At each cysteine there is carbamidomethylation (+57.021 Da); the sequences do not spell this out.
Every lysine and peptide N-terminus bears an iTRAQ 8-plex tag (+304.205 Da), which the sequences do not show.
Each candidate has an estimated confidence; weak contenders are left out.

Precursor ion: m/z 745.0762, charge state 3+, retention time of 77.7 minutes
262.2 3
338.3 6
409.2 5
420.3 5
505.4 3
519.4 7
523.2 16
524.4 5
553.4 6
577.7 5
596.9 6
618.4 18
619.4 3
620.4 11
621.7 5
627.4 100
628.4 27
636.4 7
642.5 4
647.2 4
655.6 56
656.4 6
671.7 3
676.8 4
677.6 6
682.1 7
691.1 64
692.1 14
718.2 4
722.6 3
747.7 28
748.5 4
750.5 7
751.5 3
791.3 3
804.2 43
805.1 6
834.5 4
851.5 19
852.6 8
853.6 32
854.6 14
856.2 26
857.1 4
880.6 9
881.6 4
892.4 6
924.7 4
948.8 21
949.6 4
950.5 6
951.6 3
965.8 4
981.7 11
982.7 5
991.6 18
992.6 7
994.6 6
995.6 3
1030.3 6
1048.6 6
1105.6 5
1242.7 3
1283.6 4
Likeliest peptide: DVVNCVGGM(+15.99)GALLPLLER
Match probability: 90%
Competing matches: none
Mods: oxidation on M9 | Precursor mass error: +6.9 ppm | Bond coverage: 12 of 17 | Measured neutral mass: 2232.207 Da | Stretches of unproven order: N4-C5, P14-R18
Assignments:
262.2 3 ?
338.3 6 ?
409.2 5 ?
420.3 5 b1
505.4 3 ?
519.4 7 b2
523.2 16 ?
524.4 5 ?
553.4 6 ?
577.7 5 ?
596.9 6 ?
618.4 18 b3
619.4 3 b3 isotope
620.4 11 ?
621.7 5 ?
627.4 100 y5
628.4 27 y5 isotope
636.4 7 ?
642.5 4 ?
647.2 4 ?
655.6 56 b10(2+)
656.4 6 ?
671.7 3 ?
676.8 4 ?
677.6 6 ?
682.1 7 ?
691.1 64 b11(2+)
692.1 14 ?
718.2 4 ?
722.6 3 y6-18
747.7 28 b12(2+)
748.5 4 ?
750.5 7 ?
751.5 3 ?
791.3 3 ?
804.2 43 b13(2+)
805.1 6 ?
834.5 4 ?
851.5 19 ?
852.6 8 ?
853.6 32 y7
854.6 14 y7 isotope
856.2 26 ?
857.1 4 ?
880.6 9 ?
881.6 4 ?
892.4 6 b5
924.7 4 y8
948.8 21 ?
949.6 4 ?
950.5 6 ?
951.6 3 ?
965.8 4 ?
981.7 11 y9
982.7 5 y9 isotope
991.6 18 b6
992.6 7 b6 isotope
994.6 6 ?
995.6 3 ?
1030.3 6 ?
1048.6 6 b7
1105.6 5 b8
1242.7 3 y12
1283.6 4 ?

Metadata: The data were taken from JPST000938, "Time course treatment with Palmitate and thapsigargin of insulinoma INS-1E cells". This sample is of Rattus rattus origin. Rat INS-1E insulinoma cells were treated with palmitate or thapsigargin over a time course (0, 4, 16, 24 h) in biological duplicate, each set labelled with iTRAQ 8-plex. The study maps the beta-cell proteome response to lipotoxicity and ER stress. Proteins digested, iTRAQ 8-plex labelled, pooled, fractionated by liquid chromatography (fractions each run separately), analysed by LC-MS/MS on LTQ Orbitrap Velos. Conditions of this sample: material: INS-1E insulinoma cells; strain: INS-1E. Proteolytic enzyme: trypsin. Mass spectrometer LTQ Orbitrap Velos, fragmentation CID. Fragment masses are of low resolution, good to about 0.5 m/z.